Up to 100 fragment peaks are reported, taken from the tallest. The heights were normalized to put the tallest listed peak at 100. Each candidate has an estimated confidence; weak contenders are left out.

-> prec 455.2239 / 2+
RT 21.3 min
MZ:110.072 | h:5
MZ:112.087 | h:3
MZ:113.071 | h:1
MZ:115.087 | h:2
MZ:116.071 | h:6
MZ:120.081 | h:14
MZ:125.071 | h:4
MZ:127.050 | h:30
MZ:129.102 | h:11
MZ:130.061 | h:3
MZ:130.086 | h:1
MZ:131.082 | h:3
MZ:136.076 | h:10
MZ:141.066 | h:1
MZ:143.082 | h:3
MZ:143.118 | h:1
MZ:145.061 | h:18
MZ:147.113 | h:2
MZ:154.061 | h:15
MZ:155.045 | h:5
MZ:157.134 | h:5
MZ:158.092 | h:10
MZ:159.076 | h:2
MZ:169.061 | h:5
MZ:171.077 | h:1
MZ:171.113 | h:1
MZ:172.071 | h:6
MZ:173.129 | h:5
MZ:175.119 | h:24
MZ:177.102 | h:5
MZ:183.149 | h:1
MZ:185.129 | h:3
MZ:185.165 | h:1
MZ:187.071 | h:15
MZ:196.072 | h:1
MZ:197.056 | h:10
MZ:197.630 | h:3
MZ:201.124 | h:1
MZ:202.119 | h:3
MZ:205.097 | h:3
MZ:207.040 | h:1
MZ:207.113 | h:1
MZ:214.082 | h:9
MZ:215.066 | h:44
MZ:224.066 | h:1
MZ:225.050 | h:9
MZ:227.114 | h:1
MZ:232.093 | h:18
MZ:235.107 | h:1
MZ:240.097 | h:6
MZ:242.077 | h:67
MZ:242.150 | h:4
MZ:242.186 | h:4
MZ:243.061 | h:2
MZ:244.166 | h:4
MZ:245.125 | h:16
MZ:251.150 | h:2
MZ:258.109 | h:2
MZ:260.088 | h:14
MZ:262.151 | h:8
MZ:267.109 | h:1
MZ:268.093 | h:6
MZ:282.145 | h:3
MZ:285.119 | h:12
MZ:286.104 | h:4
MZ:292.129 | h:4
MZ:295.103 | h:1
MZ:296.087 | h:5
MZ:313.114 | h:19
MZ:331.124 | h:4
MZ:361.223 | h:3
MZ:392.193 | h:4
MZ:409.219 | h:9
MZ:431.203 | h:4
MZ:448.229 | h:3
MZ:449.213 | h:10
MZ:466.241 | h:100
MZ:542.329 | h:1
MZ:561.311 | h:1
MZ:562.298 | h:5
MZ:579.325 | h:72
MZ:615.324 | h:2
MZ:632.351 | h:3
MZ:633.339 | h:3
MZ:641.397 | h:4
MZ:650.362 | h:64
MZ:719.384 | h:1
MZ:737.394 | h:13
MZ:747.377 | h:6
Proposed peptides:
1) (cam)-DSAIGFSR (prob. 0.85)
PTMs: carbamidomethylation on the N-terminus
Calculated monoisotopic mass: 908.4352 Da
Matched intensity: 65%
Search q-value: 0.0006
Protein match: Lactotransferrin (LTF, P02788)
Residues: 321-328
Measured neutral mass: 908.433 Da
Fragment ions: imm R-NH3 (112.087), imm F (120.081), int. SA-CO (131.082), int. SA-H2O (141.066), int. IG-CO (143.118), a1 (145.061), int. AI-CO (157.134), y1-NH3 (158.092), int. SA (159.076), int. IG (171.113), y1 (175.119), int. GF-CO (177.102), int. AI (185.129), int. GF (205.097), int. FS-CO (207.113), a2 (232.093), int. FS (235.107), b2-H2O (242.077), int. AIG (242.150), y2-NH3 (245.125), b2 (260.088), y2 (262.151), int. GFS (292.129), b3-H2O (313.114), b3 (331.124), y3-NH3 (392.193), y3 (409.219), y4-H2O (448.229), y4-NH3 (449.213), y4 (466.241), y5-H2O (561.311), y5-NH3 (562.298), y5 (579.325), y6-H2O (632.351), y6-NH3 (633.339), y6 (650.362), y7-H2O (719.384), y7 (737.394)

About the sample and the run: Taxonomy: Homo sapiens. Sample details: material: sputum. Proteins were subjected to digestion with trypsin. The data come from Q Exactive HF.